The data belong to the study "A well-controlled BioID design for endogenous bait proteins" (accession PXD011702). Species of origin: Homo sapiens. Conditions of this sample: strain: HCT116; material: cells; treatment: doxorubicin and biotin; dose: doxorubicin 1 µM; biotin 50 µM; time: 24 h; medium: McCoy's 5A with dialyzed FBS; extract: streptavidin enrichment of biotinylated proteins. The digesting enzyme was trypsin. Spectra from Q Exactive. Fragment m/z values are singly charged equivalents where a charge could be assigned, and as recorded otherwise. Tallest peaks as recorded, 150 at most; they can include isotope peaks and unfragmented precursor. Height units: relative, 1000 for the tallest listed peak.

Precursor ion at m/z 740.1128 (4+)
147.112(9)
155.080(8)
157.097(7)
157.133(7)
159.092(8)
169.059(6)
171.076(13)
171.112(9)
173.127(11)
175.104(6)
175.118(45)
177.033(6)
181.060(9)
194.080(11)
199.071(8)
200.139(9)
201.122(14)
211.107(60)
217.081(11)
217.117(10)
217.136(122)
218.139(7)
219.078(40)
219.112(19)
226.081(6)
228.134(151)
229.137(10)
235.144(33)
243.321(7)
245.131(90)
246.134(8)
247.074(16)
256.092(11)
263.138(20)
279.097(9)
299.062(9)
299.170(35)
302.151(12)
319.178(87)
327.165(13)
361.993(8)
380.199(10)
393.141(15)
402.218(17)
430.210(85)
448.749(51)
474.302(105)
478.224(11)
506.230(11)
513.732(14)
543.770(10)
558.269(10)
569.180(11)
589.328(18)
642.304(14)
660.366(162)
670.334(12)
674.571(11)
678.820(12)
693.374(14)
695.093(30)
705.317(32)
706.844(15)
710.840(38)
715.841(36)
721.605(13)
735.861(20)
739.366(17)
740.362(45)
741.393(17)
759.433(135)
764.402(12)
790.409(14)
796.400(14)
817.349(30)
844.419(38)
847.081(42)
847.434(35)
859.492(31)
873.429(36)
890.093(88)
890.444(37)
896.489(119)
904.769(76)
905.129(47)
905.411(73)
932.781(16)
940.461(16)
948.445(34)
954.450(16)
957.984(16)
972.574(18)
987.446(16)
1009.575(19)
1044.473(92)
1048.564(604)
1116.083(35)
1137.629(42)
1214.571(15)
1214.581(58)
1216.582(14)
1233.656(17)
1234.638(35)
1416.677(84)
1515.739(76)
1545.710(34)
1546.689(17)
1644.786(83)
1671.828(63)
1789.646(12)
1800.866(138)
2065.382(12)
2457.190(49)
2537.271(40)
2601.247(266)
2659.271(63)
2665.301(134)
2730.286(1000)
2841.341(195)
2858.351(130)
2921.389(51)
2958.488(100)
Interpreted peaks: GV internal 157.097, LG internal 171.112, SL-CO internal 173.127, y1 175.118, DT-H2O internal 199.071, a2 200.139, SL internal 201.122, b2-NH3 211.107, DT internal 217.081, b2 228.134, b2 isotope 229.137, b3 299.170, y8 2+ 448.749, y4 474.302, b9-H2O 2+ 513.732, y5 589.328, y6 660.366, y7 759.433, b7 796.400, y8 896.489, y9 1009.575, b9 1044.473, y11 1137.629, b11 1214.581, y12 1545.710, y13 1644.786, y15 1800.866, y22 2659.271, y23 2730.286, y24-NH3 2841.341, y24 2858.351
Peptide call: VQAERPDTM(+15.99)LGVVC(+305.07)GALHVADVSLR
Probability correct: 0.90
Runners-up: none in contention
Modified residues: oxidation on M9 and glutathionylation on C14 | Precursor error: +0.5 ppm | Intensity explained: 45% | Source protein: Acetyl-CoA carboxylase 1 (ACACA, Q13085) | Precursor neutral mass: 2956.422 Da